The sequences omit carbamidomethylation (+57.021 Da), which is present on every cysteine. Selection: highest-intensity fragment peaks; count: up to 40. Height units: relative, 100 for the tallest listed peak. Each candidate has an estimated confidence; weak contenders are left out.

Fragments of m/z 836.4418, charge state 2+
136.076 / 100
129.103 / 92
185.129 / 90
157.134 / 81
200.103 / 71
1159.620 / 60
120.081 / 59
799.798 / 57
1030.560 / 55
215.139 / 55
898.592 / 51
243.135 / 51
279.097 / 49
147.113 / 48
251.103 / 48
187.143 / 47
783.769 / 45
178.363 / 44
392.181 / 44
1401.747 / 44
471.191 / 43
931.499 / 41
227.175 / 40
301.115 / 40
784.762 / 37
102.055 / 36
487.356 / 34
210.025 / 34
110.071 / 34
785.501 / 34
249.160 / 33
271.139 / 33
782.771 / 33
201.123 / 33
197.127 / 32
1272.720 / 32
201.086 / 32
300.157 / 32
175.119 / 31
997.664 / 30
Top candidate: AQAELEVATILAEADK 90%
Chemical formula: C72H122N18O27; Cleavages seen: 7 of 15; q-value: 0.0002; From protein: Protein HflC (hflC, Q9KV08); Location: 242-257; Species: Vibrio cholerae; Observed mass: 1670.869 Da; Order not fixed by the main ion series: A1-Q2, A8-D15
Peaks accounted for: 102.055 immonium E; 129.103 y1-H2O+; 147.113 y1+; 200.103 b2+; 271.139 b3+; 300.157 int. EVA; 931.499 y9+; 1030.560 y10+; 1159.620 y11+; 1272.720 y12+; 1401.747 y13+

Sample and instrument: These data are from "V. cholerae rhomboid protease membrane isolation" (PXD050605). The sample analysed here came from Vibrio cholerae O1 biovar El Tor str. N16961. Cells lysed by French Press, membranes pelleted by ultracentrifugation, SDS-PAGE gel cut into 10 bands, in-gel trypsin digestion, nanoLC-MS/MS on Orbitrap Fusion Lumos, data-dependent acquisition. Conditions of this sample: strain: N16961; material: membrane fraction; fraction: gel band 10. The enzyme used for digestion was trypsin. Run on Orbitrap Fusion Lumos.